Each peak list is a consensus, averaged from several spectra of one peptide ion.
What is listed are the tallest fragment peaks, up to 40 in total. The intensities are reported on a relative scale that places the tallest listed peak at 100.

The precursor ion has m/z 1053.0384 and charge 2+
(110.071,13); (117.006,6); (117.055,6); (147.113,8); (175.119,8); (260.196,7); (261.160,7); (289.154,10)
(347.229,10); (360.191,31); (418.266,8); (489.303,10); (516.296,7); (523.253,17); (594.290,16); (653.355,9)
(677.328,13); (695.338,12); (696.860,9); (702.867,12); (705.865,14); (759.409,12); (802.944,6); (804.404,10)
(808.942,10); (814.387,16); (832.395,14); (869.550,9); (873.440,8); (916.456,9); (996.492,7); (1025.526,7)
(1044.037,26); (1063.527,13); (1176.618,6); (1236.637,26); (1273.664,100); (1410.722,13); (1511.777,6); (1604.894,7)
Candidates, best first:
1. [Acetyl]-SNQEPATILLIDDHPMLR (highly likely, 90%)
Modified residues: acetylation on the N-terminus
Calculated mass: 2104.0623 Da
Taxon: Escherichia coli
Residues whose order the peaks leave open: S1-E4, P5-L9, L10-D13, P15-L17
Explained peaks:
1044.04,parent-H2O^2
110.07,imm H
653.36,y(5)
175.12,y(1)
516.30,y(4)
1604.89,y(14)
996.49,b(9)
802.94,y(14)^2

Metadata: The sample was sourced from Escherichia coli. The peptide ions were fragmented by HCD.